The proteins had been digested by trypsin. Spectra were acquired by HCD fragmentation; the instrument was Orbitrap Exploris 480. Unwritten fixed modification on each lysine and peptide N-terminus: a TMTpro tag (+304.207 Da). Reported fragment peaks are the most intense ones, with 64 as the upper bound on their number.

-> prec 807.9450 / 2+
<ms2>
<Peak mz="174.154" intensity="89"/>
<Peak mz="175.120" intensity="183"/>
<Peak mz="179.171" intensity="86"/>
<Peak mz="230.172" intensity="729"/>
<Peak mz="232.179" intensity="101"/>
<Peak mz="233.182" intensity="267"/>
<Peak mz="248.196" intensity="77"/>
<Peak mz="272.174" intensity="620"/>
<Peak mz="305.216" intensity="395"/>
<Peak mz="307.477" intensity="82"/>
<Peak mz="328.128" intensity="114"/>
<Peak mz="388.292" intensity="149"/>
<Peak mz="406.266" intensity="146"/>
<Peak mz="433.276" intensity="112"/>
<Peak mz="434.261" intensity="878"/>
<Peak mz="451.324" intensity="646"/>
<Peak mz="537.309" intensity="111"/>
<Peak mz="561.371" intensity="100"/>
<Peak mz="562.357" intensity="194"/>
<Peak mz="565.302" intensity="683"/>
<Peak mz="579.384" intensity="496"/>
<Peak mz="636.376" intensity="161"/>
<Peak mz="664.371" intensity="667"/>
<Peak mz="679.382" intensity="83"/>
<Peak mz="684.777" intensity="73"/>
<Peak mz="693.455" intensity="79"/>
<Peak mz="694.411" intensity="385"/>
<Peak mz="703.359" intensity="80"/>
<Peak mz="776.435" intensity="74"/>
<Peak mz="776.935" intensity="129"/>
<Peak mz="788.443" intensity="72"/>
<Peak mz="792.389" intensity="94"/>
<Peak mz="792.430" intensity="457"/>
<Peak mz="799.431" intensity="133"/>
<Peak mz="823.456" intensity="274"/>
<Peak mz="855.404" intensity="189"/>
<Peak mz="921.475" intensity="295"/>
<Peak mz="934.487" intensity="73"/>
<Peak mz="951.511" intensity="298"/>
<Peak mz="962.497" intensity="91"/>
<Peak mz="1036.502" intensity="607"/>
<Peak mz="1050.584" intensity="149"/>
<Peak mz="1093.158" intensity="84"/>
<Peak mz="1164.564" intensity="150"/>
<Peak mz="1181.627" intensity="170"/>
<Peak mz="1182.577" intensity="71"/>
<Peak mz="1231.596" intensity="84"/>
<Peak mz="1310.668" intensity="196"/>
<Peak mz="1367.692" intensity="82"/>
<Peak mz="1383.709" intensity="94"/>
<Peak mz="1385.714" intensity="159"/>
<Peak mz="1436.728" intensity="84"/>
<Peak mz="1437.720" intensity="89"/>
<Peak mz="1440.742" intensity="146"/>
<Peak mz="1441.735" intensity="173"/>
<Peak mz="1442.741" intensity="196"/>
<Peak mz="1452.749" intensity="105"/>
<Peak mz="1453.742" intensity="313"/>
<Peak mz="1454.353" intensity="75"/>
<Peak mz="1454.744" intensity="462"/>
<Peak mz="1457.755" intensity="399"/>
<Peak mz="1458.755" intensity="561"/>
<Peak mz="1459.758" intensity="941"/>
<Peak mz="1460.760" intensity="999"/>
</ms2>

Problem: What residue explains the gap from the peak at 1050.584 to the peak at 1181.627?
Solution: The peaks are 131.043 apart, matching methionine (M) with residue mass 131.040.

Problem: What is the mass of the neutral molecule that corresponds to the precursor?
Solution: 1613.875 Da, found by subtracting 1.00728 from the m/z and multiplying the difference by 2.

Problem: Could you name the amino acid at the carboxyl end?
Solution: Residue: lysine (K).

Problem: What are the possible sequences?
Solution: EMVQEDQK
Posterior probability: 0.99

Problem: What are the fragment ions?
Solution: 451.324 = y1; 579.384 = y2; 694.411 = y3; 823.456 = y4; 951.511 = y5; 1050.584 = y6; 1181.627 = y7; 434.261 = b1; 565.302 = b2; 664.371 = b3; 792.430 = b4; 921.475 = b5; 1036.502 = b6; 1164.564 = b7; 561.371 = y2-H2O; 562.357 = y2-NH3; 934.487 = y5-NH3; 406.266 = a1; 537.309 = a2; 636.376 = a3; 799.431 = prec-NH3++; 305.216 = whole tag

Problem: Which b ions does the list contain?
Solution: b1, b2, b3, b4, b5, b6 and b7.